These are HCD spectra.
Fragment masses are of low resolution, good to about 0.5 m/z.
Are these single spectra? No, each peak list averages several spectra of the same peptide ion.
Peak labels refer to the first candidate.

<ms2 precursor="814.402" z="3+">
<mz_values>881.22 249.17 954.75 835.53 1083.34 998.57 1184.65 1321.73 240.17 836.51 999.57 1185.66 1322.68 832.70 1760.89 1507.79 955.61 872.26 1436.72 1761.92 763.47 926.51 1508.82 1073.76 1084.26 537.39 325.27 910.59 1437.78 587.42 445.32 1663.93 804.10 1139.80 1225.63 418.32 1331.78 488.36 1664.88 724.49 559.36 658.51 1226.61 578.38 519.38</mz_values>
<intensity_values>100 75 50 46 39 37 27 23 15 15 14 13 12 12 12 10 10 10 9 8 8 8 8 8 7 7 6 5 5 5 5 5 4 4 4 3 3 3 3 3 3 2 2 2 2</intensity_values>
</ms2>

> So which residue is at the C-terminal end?
Arginine (R)

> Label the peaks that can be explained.
249.17: a2+, 519.38: y4-NH3+, 832.70: y14++, 835.53: y7+ or b8+, 872.26: y15-H2O++, 881.22: y15++, 954.75: y16++, 998.57: y8+, 999.57: y8+ 13C, 1083.34: y19++, 1139.80: y20++, 1184.65: y9+, 1185.66: y9+ 13C, 1321.73: y10+, 1322.68: y10+ 13C, 1436.72: y11+, 1437.78: y11+ 13C, 1507.79: y12+, 1508.82: y12+ 13C, 1663.93: y14+, 1664.88: y14+ 13C, 1760.89: y15+, 1761.92: y15+ 13C

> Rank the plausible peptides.
YLASVFPGVADHWYPSDLFTR
Posterior probability: 0.99
Other contenders: n/a